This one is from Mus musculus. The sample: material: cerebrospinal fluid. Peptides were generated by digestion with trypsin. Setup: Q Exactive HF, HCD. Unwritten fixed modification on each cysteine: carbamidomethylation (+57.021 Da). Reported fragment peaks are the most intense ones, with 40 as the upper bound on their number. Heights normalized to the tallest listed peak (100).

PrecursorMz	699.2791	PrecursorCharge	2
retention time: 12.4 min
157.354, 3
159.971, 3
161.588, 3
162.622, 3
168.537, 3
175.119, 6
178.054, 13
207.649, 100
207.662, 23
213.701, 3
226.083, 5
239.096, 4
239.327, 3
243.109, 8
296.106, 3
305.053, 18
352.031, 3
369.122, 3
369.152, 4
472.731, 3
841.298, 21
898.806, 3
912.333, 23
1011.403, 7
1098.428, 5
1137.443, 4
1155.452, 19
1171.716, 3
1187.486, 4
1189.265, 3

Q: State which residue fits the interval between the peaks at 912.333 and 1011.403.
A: The gap is 99.070, which matches valine (V), residue mass 99.068.

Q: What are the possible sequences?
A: NQGSVAGSCSCDR (99%)

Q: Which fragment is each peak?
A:
| m/z | ion |
|---|---|
| 175.119 | y1 |
| 226.083 | b2-NH3 |
| 243.109 | b2 |
| 369.152 | b4-H2O |
| 841.298 | y7 |
| 912.333 | y8 |
| 1011.403 | y9 |
| 1098.428 | y10 |
| 1137.443 | y11-H2O |
| 1155.452 | y11 |

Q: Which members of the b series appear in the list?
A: b2.